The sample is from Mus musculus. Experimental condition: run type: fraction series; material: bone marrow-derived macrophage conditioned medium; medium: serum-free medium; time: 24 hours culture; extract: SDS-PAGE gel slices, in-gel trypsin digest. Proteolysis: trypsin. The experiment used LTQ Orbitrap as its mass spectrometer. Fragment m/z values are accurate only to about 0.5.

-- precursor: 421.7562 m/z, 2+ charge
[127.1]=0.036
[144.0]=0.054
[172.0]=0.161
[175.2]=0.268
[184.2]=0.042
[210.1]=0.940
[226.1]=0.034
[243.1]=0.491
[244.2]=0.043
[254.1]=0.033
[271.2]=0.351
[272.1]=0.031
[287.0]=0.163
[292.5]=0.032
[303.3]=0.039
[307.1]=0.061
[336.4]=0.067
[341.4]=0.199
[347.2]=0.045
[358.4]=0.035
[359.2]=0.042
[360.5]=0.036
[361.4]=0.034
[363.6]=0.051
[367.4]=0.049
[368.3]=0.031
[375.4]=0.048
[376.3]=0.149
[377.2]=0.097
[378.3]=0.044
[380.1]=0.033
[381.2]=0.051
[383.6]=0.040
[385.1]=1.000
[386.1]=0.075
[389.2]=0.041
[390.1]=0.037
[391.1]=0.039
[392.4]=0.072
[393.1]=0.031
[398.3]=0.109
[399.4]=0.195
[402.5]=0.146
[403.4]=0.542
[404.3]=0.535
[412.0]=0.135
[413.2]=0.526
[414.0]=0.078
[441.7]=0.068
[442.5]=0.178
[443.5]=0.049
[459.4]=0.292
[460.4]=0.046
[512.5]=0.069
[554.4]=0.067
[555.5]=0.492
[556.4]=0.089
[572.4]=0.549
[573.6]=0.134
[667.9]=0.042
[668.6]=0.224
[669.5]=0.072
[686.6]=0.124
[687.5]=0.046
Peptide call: [Carbamidomethyl]-NVIGARR (strong)
Mods: carbamidomethylation on the N-terminus
Formula: C34H63N15O10
Calculated mass: 841.4882 Da
Precursor error: +11.4 ppm
Backbone bonds with an ion: 5 of 6
From protein: 14-3-3 protein epsilon (Ywhae, P62259)
Taxon: Mus musculus
Assignments: 175.2 y1, 402.5 y3, 459.4 y4, 572.4 y5, 287.0 y5 2+, 172.0 b1, 271.2 b2, 668.6 b6, 254.1 b2-NH3, 144.0 a1, 243.1 a2, 413.2 p-H2O 2+, 460.4 y4 iso1, 573.6 y5 iso1, 669.5 b6 iso1